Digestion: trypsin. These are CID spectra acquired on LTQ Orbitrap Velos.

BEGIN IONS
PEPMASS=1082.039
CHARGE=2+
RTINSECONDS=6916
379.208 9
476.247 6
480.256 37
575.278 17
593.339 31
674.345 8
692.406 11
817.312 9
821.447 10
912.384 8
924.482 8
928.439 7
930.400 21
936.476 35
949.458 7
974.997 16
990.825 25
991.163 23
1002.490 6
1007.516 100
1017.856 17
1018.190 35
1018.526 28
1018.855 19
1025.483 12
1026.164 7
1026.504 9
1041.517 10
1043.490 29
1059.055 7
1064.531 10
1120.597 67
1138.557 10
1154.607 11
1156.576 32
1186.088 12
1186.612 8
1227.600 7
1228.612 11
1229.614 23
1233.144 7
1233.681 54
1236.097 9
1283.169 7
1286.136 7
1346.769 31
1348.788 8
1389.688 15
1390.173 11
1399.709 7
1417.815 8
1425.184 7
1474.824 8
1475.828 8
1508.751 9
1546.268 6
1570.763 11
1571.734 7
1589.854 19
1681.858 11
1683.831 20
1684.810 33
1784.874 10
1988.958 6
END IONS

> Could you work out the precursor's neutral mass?
Neutral mass = 2 × (m/z − 1.00728) = 2162.063 Da.

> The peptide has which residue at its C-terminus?
That is arginine (R).

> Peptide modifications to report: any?
Reportable modification: yes; deamidation on Q4 and deamidation on N6.

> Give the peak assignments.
[(379.21, "y3"), (480.26, "y4"), (593.34, "y5"), (692.41, "y6"), (821.45, "y7"), (936.48, "y8"), (1007.52, "y9"), (1120.60, "y10"), (1233.68, "y11"), (1346.77, "y12"), (1417.82, "y13"), (1474.82, "y14"), (1589.85, "y15"), (924.48, "y17++"), (975.00, "y18++"), (817.31, "b8"), (930.40, "b9"), (1043.49, "b10"), (1156.58, "b11"), (1227.60, "b12"), (1570.76, "b15"), (1683.83, "b16"), (1784.87, "b17"), (1988.96, "b19"), (912.38, "b9-H2O"), (1025.48, "b10-H2O"), (1138.56, "b11-H2O"), (1475.83, "y14 iso1")]

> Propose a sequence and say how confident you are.
DVTQ(+0.98)EN(+0.98)GALLIADEVITGFR (95%)